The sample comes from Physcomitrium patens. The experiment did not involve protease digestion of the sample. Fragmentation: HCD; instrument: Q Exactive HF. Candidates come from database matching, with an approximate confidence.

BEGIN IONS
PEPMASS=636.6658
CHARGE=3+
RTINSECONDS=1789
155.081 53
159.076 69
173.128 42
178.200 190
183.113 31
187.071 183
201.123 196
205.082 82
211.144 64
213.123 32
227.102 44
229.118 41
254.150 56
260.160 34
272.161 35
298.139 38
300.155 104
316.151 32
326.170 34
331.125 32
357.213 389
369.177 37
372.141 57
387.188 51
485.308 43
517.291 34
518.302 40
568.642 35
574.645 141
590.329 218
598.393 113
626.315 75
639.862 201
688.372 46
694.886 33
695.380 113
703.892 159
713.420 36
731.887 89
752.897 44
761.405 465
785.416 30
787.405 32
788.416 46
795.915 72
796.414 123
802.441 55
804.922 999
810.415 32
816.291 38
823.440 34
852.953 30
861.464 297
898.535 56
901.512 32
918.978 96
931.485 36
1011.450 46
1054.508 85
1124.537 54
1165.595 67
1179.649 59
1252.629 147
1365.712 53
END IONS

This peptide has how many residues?
Residue count: 18.

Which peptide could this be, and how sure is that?
ADLSDQVSGHGKDLKPLQ - 99%

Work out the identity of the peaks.
159.076 is a2, 173.128 is internal LS-CO, 183.113 is internal LS-H2O, 187.071 is b2, 201.123 is internal LS, 211.144 is internal PL, 229.118 is internal DL, 260.160 is y2, 272.161 is a3, 298.139 is internal DLS-H2O, 300.155 is b3, 316.151 is internal DLS, 331.125 is internal SDQ, 357.213 is y3, 369.177 is b4-H2O, 387.188 is b4, 485.308 is y4, 518.302 is y9^2, 574.645 is y16^3, 590.329 is y11^2, 598.393 is y5, 639.862 is y12^2, 694.886 is y13-H2O^2, 695.380 is y13-NH3^2, 703.892 is y13^2, 713.420 is y6, 752.897 is y14-NH3^2, 761.405 is y14^2, 795.915 is y15-H2O^2, 796.414 is y15-NH3^2, 804.922 is y15^2, 852.953 is y16-NH3^2, 861.464 is y16^2, 898.535 is y8, 918.978 is y17^2, 1179.649 is y11